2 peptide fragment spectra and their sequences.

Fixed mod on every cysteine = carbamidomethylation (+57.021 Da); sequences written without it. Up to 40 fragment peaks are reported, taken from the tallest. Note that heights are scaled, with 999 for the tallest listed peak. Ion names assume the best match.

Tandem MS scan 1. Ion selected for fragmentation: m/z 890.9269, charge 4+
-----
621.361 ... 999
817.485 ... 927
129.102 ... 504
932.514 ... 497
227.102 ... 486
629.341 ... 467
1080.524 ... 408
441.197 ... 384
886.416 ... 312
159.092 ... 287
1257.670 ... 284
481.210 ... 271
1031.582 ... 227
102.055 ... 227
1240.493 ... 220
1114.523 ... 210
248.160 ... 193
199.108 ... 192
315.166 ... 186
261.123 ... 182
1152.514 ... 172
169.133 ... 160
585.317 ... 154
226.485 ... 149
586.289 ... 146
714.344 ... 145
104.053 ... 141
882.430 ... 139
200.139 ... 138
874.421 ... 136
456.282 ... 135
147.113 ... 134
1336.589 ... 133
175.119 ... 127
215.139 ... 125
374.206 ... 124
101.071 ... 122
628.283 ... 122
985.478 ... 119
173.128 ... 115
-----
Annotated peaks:
  147.11 y1
  248.16 y2
  621.36 y5
  817.49 y7
  932.51 y8
  1031.58 y9
  1257.67 y11
  629.34 y11++
  456.28 b4
  585.32 b5
  886.42 b8
  985.48 b9
  1114.52 b10
  1152.51 b21++
  129.10 y1-H2O
  102.06 a1
  199.11 internal-EP-CO
  200.14 internal-AK
  215.14 internal-IT
  227.10 internal-EP
  261.12 internal-PY
  374.21 internal-PYI
  441.20 internal-PEVD
  101.07 immonium Q
  104.05 immonium M
Ranked matches: {"EVKVEGEDVEMTDEGAKAEQEPEVDPVPYITK": 0.90}

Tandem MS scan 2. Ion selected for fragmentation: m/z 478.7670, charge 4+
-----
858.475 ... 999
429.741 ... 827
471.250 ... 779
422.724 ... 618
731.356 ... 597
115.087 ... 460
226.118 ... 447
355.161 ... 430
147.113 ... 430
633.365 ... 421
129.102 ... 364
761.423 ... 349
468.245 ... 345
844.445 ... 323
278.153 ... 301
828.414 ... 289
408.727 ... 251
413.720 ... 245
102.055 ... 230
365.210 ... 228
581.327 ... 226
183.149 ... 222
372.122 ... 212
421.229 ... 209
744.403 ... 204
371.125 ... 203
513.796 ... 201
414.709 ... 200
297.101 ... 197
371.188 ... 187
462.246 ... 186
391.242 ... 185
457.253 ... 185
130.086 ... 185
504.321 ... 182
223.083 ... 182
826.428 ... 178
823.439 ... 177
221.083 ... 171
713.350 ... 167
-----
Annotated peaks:
  147.11 y1
  278.15 y2
  391.24 y3
  504.32 y4
  633.37 y5
  761.42 y6
  858.48 y7
  429.74 y7++
  129.10 b2++
  844.45 b7
  422.72 b7++
  471.25 b8++
  130.09 y1-NH3
  421.23 y7-NH3++
  826.43 b7-H2O
  413.72 b7-H2O++
  462.25 b8-H2O++
  226.12 internal-PQ
  355.16 internal-PQE
  468.25 internal-IPQE
  581.33 internal-PQELL
  102.06 immonium E
Ranked matches: {"KKEEEISPIPQELLMK": 0.98}

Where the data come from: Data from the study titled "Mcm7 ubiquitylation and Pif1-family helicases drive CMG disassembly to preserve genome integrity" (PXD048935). Organism(s): Saccharomyces cerevisiae. The study asks which proteins partner with the F-box protein Dia2 of the SCF-Dia2 ubiquitin ligase in budding yeast, and which partners depend on the Dia2 TPR domain. Protein A-tagged Dia2 or Dia2∆TPR was immunoprecipitated from S-phase cell extracts. Controls were TAP tag alone and TAP-tagged Sld5 of the CMG helicase. IgG bead immunoprecipitation from S-phase yeast extracts; SDS-PAGE on 4-12% Bis-Tris gels; each lane cut into 40 slices, trypsin digested (GeLC40); LC-MS/MS on Orbitrap Exploris 480; Scaffold analysis. Experimental condition: strain: W303 background; material: cell extract immunoprecipitate; time: mid S-phase; extract: IgG immunoprecipitation, gel lane cut into 40 slices. Cleavage enzyme: trypsin. Measured on Orbitrap Exploris 480.